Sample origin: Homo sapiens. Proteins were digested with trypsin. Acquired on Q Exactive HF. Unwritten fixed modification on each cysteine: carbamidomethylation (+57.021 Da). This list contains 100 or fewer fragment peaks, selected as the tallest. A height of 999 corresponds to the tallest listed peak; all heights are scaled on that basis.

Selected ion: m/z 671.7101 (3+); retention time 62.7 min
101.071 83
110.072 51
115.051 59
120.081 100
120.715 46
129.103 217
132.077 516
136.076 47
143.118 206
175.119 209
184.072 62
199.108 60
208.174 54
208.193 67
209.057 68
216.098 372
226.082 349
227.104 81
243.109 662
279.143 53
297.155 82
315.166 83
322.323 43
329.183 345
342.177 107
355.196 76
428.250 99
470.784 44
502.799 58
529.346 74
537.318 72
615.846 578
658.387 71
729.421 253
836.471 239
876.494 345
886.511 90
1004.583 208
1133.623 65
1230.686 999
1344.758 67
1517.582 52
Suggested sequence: NQVSQLLPEKFAEQLIR
Chance of being right: 99%
Modifications: none | Elemental formula: C90H149N25O27 | Calculated mass: 2012.1055 Da | Bonds covered: 10 of 16 | Taxon: Homo sapiens
Explained peaks:
101.071 → imm(Q)
120.081 → imm(F)
175.119 → y1
199.108 → int PE-CO
216.098 → int SQ
226.082 → b2-NH3
227.104 → int PE
243.109 → b2
297.155 → int QVS-H2O
315.166 → int QVS
329.183 → int SQL
342.177 → b3
355.196 → int PEK
428.250 → int VSQL
502.799 → y8(2+)
529.346 → y4
615.846 → y10(2+)
658.387 → y5
729.421 → y6
836.471 → y14(2+)
876.494 → y7
1004.583 → y8
1133.623 → y9
1230.686 → y10